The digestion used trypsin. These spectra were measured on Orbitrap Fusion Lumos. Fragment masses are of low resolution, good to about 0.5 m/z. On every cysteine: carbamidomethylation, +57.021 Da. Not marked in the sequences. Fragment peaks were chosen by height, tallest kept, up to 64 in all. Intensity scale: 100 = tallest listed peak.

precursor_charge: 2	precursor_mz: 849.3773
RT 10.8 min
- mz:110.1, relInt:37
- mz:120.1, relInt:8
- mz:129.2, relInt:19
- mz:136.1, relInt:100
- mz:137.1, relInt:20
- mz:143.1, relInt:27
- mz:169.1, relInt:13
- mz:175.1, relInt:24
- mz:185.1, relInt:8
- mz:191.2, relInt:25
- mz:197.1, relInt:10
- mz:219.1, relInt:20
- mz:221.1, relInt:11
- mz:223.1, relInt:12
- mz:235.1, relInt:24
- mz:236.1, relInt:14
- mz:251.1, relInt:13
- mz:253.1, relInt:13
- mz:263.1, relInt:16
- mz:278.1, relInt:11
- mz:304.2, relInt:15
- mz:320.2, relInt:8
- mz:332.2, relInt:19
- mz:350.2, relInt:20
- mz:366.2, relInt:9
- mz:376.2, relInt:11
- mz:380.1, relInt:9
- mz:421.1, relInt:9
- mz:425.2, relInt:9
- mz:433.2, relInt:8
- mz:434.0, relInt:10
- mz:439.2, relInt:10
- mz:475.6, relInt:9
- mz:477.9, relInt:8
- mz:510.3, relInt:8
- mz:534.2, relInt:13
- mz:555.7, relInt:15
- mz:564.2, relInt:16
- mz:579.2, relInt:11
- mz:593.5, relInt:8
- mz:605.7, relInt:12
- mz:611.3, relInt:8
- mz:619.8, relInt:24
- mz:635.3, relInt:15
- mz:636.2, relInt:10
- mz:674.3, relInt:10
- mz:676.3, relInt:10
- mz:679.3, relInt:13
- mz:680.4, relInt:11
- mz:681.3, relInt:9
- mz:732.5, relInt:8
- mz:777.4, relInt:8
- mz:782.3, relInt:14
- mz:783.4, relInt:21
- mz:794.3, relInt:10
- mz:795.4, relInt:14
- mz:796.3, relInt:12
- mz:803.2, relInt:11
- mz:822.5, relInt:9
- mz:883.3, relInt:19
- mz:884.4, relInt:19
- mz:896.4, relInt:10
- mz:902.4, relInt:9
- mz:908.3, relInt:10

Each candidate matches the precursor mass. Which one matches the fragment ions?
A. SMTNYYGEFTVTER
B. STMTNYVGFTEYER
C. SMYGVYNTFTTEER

C. For the b and y ions, the match counts are 6 for A, 4 for B and 9 for C.

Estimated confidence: 99%
Matched peaks: imm F 120.1 | imm Y 136.1 | y1 175.1 | b2 219.1 | y2 304.2 | b4-H2O 421.1 | y3 433.2 | b4 439.2 | a5 510.3 | y4 534.2 | y5 635.3 | y6 782.3 | y7 883.3